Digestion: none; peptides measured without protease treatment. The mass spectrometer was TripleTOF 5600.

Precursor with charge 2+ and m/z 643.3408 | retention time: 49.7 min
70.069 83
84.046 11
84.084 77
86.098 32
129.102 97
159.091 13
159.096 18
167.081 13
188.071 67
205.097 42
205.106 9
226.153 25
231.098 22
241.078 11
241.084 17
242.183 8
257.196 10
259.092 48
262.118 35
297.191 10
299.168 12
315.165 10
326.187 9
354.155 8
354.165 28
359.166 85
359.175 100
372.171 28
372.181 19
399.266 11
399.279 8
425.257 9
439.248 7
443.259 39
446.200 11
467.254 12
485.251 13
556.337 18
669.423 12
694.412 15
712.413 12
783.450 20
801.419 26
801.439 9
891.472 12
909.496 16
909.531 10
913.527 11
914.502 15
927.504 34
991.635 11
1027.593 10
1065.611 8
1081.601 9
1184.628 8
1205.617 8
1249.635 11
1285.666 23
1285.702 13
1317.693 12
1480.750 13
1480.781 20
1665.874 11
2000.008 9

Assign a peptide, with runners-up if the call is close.
EELLKVAGSPGW
Confidence: secure, 99%

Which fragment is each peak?
- 205.097: y1+
- 262.118: y2+
- 359.175: y3+
- 446.200: y4+
- 801.419: y8+
- 914.502: y9+
- 1027.593: y10+
- 259.092: b2+
- 372.181: b3+
- 485.251: b4+
- 712.413: b6+
- 783.450: b7+
- 927.504: b9+
- 1081.601: b11+
- 241.084: b2-H2O+
- 354.165: b3-H2O+
- 467.254: b4-H2O+
- 694.412: b6-H2O+
- 909.496: b9-H2O+
- 231.098: a2+
- 1285.666: prec+
- 315.165: int(VAGS)
- 86.098: L/I immonium
- 159.091: W immonium

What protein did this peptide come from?
Amino acid transporter heavy chain SLC3A2 (SLC3A2, P08195), residues 167 to 178.

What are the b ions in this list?
b2, b3, b4, b6, b7, b9 and b11.